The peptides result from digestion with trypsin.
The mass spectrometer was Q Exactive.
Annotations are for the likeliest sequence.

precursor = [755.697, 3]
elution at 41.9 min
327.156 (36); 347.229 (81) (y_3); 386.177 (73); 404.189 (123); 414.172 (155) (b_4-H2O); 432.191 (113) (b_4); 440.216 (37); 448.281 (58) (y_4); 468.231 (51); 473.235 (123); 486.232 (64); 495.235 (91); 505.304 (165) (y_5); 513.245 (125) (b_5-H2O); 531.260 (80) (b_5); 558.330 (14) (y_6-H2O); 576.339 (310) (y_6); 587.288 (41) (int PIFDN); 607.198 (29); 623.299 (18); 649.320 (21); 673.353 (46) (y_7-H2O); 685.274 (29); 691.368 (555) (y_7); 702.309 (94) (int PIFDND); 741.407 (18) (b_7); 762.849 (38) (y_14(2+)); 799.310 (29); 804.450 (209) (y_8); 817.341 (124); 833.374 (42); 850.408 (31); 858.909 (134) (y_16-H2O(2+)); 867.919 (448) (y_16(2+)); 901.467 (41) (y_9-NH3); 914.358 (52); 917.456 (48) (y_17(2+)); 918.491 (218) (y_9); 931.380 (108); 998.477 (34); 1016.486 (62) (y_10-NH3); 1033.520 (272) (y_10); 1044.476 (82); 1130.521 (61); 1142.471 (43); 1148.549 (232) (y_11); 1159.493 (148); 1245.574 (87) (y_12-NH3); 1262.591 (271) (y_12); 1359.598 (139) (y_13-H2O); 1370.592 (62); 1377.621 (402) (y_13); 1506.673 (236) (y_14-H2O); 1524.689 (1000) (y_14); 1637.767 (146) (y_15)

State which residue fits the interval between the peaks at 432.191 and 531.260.
The spacing of 99.069 matches valine (V), whose residue mass is 99.068.

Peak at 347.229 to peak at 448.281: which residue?
The residue mass of threonine (T) is 101.048, which matches the gap of 101.052.

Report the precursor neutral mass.
2264.069 Da, calculated as (m/z − 1.00728) × 3.

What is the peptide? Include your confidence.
{"GSTWVPIFDNDDNLDAGTLSK": "99%"}

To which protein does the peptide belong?
Rhodanese-like domain-containing protein 11, chloroplastic (STR11, Q0WWT7), residues 123 to 143; number of other genes with the same peptide: 2.

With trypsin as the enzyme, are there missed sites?
No, none.

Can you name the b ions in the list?
b4, b5 and b7.

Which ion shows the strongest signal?
Ion: y_14. m/z: 1524.689. Corresponds to the last 14 residues (FDNDDNLDAGTLSK), charge 1+.